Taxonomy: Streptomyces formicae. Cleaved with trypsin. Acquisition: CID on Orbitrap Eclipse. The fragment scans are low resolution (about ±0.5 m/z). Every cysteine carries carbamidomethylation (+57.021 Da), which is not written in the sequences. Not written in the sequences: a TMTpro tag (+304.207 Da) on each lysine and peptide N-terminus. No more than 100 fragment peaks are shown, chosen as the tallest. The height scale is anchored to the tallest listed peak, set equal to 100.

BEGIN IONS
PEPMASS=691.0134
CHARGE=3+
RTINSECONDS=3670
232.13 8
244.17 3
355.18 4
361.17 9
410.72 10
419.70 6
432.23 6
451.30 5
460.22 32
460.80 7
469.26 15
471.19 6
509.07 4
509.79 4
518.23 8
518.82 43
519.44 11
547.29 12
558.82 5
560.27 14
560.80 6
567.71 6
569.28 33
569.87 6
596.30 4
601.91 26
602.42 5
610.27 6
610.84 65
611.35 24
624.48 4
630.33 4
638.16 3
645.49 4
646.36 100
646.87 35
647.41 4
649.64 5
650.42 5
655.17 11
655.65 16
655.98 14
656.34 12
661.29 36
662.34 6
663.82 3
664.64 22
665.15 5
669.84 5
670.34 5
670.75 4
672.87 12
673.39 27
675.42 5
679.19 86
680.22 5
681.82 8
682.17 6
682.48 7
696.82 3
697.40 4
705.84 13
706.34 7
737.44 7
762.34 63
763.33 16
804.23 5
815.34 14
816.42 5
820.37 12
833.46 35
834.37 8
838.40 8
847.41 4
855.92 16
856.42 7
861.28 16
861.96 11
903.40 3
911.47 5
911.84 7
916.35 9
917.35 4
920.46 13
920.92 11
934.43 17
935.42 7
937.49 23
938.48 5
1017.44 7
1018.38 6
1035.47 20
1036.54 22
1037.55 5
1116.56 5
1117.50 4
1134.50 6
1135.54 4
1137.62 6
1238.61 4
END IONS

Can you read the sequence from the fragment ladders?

With m/z 691.0134 and charge 3+, the precursor has a neutral mass of 2070.018 Da.

y ions, from the C-terminus, starting at water plus a proton (19.018):
y2 232.13: +213.11 = tentatively G + R, or N + V, order unknown
y3 361.17: +129.04 = E
y4 432.23: +71.06 = A
y5 547.29: +115.06 = D
y6 661.29: +114.00 = N
y7 762.34: +101.05 = T
y8 833.46: +71.12 = A
y9 934.43: +100.97 = T
y10 1035.47: +101.04 = T
y11 1134.50: +99.03 = V
End of the y ladder to MH+: 936.53 = a stretch of undetermined residues

b series, read from the N-terminus, starting from a proton (1.007):
b? 737.44: +736.43 = maybe K(+304.21), after taking off the terminal +304.21
b? 838.40: +100.96 = T
b? 937.49: +99.09 = V
b? 1036.54: +99.05 = V
b? 1137.62: +101.08 = T
b? 1238.61: +100.99 = T

These singly charged ions give only part of the sequence: <736.43>TVVTTATNDAE<213.11>.

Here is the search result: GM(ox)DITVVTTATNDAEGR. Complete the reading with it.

The gap of 736.43 is (tmtpro)-GM(ox)DI, calculated 736.375.
The gap of 213.11 is GR, calculated 213.123.
Total: 2070.022 Da calculated, 2070.018 Da from the precursor.

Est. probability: 99%
Fragment ions:
  232.13 y2
  361.17 y3
  432.23 y4
  469.26 b6^2+
  518.23 y10^2+
  547.29 y5
  560.27 b8-H2O^2+
  569.28 b8^2+
  596.30 a3
  610.84 b9-H2O^2+
  646.36 b10-H2O^2+
  655.65 b10^2+
  661.29 y6
  662.34 y6 isotope
  705.84 b11^2+
  737.44 b4
  762.34 y7
  763.33 y7 isotope
  815.34 y8-H2O
  816.42 y8-H2O isotope
  820.37 b13^2+ or b5-H2O
  833.46 y8
  834.37 y8 isotope
  838.40 b5
  920.46 b15^2+
  934.43 y9
  935.42 y9 isotope
  937.49 b6
  938.48 b6 isotope
  1017.44 y10-H2O
  1018.38 y10-H2O isotope
  1035.47 y10
  1036.54 b7
  1037.55 b7 isotope
  1116.56 y11-H2O
  1134.50 y11
  1135.54 y11 isotope
  1137.62 b8
  1238.61 b9